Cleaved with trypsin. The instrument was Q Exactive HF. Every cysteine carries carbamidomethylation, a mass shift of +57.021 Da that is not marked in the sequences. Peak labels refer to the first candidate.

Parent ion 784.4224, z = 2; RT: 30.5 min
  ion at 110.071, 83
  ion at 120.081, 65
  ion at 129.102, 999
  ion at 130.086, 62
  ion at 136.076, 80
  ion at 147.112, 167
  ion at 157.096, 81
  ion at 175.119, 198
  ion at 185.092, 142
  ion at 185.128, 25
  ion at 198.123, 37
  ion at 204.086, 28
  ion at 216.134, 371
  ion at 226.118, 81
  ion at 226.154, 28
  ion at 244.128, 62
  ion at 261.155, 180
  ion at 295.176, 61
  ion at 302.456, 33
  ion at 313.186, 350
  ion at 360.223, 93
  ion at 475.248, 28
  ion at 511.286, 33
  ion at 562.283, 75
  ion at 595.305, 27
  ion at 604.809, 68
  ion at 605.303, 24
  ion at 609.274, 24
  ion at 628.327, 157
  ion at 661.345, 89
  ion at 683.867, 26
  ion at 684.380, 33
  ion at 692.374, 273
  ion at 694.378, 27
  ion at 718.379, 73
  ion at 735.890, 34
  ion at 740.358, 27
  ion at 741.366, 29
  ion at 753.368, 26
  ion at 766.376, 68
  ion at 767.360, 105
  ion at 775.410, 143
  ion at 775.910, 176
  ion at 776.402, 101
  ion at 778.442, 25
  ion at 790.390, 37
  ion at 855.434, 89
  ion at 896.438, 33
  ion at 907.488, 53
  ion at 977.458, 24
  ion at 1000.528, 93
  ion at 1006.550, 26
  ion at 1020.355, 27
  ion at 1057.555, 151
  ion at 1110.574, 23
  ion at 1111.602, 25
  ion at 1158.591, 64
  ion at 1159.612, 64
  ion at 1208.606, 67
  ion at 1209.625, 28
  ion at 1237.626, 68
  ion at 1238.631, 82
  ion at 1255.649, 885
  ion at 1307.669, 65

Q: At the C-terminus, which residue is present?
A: K, that is, lysine.

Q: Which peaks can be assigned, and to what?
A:
y1 +K	147.112
y2 +N	261.155
y3 +V	360.223
y4 +D	475.248
y5 +S	562.283
y6 +V	661.345
y7 +E	790.390
y9 +PL	1000.528
y10 +G	1057.555
y11 +T	1158.591
y12 +P	1255.649
y12 2+	628.327
y13 2+ +K	692.374
y14 2+ +S	735.890
b2 +PS	185.092
b3 +K	313.186
b5 +PT	511.286
b8 +GPL	778.442
b9 +E	907.488
b10 +V	1006.550
b12 +SD	1208.606
b12 2+	604.809
b13 +V	1307.669
y1-H2O	129.102
y1-NH3	130.086
y2-NH3	244.128
y12-H2O	1237.626
y12-NH3	1238.631
y13-NH3 2+	683.867
b3-H2O	295.176
a2	157.096
precursor-H2O 2+	775.410
precursor-NH3 2+	775.910
internal SK-H2O	198.123
internal SK	216.134
internal KP	226.154
internal PTGPLE	595.305

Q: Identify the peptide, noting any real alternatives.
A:
1. PSKPTGPLEVSDVNK, probability 99%

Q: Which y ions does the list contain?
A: y1, y2, y3, y4, y5, y6, y7, y9, y10, y11, y12, y13 and y14.

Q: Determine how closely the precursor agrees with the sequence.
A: m/z (calc) = 784.4199; error = +3.1 ppm.

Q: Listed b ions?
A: b2, b3, b5, b8, b9, b10, b12 and b13.